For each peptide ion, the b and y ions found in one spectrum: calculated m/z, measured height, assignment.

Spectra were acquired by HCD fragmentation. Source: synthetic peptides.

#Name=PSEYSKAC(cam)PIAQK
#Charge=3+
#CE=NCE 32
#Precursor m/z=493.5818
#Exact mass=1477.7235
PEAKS
147.1128 [29](y1) 185.0921 [22](b2) 275.1714 [12](y2) 278.6763 [6](y5^2) 314.1347 [14](b3) 346.2085 [33](y3) 358.6916 [5](y6^2) 382.1847 [2](b7^2) 458.2577 [8](y8^2) 459.2926 [6](y4)
462.2000 [13](b8^2) 477.1980 [9](b4) 501.7737 [16](y9^2) 510.7264 [7](b9^2) 556.3453 [63](y5) 564.2300 [6](b5) 567.2684 [7](b10^2) 583.3054 [32](y10^2) 602.7870 [4](b11^2) 647.8267 [23](y11^2)
691.3427 [100](y12^2) 716.3760 [23](y6) 763.3621 [3](b7) 787.4131 [38](y7) 915.5081 [8](y8) 923.3928 [7](b8) 1002.5401 [15](y9) 1165.6034 [6](y10) 1204.5667 [2](b11)
END

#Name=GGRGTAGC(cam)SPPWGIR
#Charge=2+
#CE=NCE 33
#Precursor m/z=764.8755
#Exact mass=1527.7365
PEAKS
175.1190 [100](y1) 271.1513 [36](b3) 288.2030 [12](y2) 345.2245 [20](y3) 621.2776 [30](b13^2) 628.3566 [18](y5) 725.4093 [64](y6) 804.3417 [62](b9) 812.4413 [20](y7) 972.4720 [21](y8)
1029.4934 [46](y9) 1100.5305 [26](y10) 1184.5266 [24](b12) 1201.5782 [18](y11) 1241.5480 [32](b13) 1258.5997 [43](y12) 1354.6321 [17](b14)
END

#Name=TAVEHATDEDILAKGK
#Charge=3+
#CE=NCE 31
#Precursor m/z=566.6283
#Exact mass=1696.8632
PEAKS
147.1128 [4](y1) 173.0921 [53](b2) 204.1343 [30](y2) 258.6788 [12](y5^2) 272.1605 [6](b3) 315.2209 [13](y6^2) 332.2292 [28](y3) 372.7343 [5](y7^2) 401.2031 [2](b4) 403.2664 [68](y4)
413.1905 [3](b8^2) 477.7118 [3](b9^2) 494.7691 [2](y9^2) 516.3504 [100](y5) 535.2253 [17](b10^2) 538.2620 [13](b5) 545.2930 [2](y10^2) 580.8115 [8](y11^2) 609.2991 [13](b6) 629.4344 [23](y6)
649.3409 [43](y12^2) 710.3468 [6](b7) 713.8622 [20](y13^2) 744.4614 [16](y7) 763.3965 [57](y14^2) 798.9150 [23](y15^2) 825.3737 [18](b8) 873.5040 [6](y8) 954.4163 [9](b9) 988.5309 [7](y9)
1069.4432 [78](b10) 1089.5786 [14](y10) 1160.6157 [11](y11) 1182.5273 [14](b11)
END

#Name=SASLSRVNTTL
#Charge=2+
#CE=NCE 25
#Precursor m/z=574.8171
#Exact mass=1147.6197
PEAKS
132.1019 [24](y1) 159.0764 [58](b2) 233.1496 [66](y2) 246.1084 [38](b3) 334.1973 [14](y3) 359.1925 [9](b4) 408.2221 [7](b8^2) 446.2245 [3](b5) 448.2402 [8](y4) 452.2665 [2](y8^2)
458.7460 [26](b9^2) 495.7826 [21](y9^2) 509.2698 [25](b10^2) 531.3011 [3](y10^2) 547.3086 [3](y5) 602.3256 [17](b6) 701.3940 [36](b7) 703.4097 [16](y6) 790.4418 [100](y7) 815.4370 [49](b8)
903.5258 [30](y8) 916.4847 [73](b9) 990.5579 [90](y9) 1017.5323 [29](b10) 1061.5950 [1](y10)
END